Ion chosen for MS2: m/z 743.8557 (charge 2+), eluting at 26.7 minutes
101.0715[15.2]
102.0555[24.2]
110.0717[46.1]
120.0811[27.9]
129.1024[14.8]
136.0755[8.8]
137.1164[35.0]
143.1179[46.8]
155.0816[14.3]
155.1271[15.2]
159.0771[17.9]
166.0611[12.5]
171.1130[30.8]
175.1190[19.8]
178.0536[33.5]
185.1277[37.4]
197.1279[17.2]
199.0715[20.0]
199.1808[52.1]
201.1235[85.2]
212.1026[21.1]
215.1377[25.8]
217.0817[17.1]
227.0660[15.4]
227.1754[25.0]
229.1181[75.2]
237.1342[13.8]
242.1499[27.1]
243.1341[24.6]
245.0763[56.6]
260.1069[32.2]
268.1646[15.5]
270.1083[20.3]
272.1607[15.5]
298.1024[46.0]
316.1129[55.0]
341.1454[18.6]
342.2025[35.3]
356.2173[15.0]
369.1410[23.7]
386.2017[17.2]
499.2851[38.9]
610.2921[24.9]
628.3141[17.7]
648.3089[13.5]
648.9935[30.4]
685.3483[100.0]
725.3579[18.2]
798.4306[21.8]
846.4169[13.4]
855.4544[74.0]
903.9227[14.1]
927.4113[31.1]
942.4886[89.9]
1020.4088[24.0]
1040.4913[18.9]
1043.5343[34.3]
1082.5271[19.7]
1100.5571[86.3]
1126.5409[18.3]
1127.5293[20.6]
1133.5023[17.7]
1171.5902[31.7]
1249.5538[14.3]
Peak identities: 185.1277: y1; 272.1607: y2; 386.2017: y3; 499.2851: y4; 685.3483: y6; 798.4306: y7; 855.4544: y8; 942.4886: y9; 1043.5343: y10; 1100.5571: y11; 1171.5902: y12; 245.0763: b2; 316.1129: b3; 227.0660: b2-H2O; 298.1024: b3-H2O; 369.1410: b4-H2O; 102.0555: a1; 217.0817: a2; 143.1179: GL-CO internal; 159.0771: GT internal; 171.1130: GL internal; 215.1377: EL-CO internal; 243.1341: EL internal
Best candidate: EDAAGTSGLGELNSR[+10.0083]
ID confidence: 0.99
Other possibilities: none found
Modified residues: a heavy SILAC label on R15
Monoisotopic mass: 1485.6935 Da
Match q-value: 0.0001
From protein: G patch domain-containing protein 4 (GPATCH4, Q5T3I0)
Residues: 266-280
Precursor neutral mass: 1485.697 Da
Order taken from the database: E1-D2, G10-E11

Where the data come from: Sampled organism(s): Homo sapiens. Sample details: strain: HEK293T; material: nuclear extract pull-down; extract: mononucleosome pull-down, in-gel digest; bait: H2AK119ub1 mononucleosome and unmodified H2A mononucleosome mixed. Enzymatic digestion was performed using trypsin. Peptides were fragmented with HCD and the spectra were recorded on Q Exactive.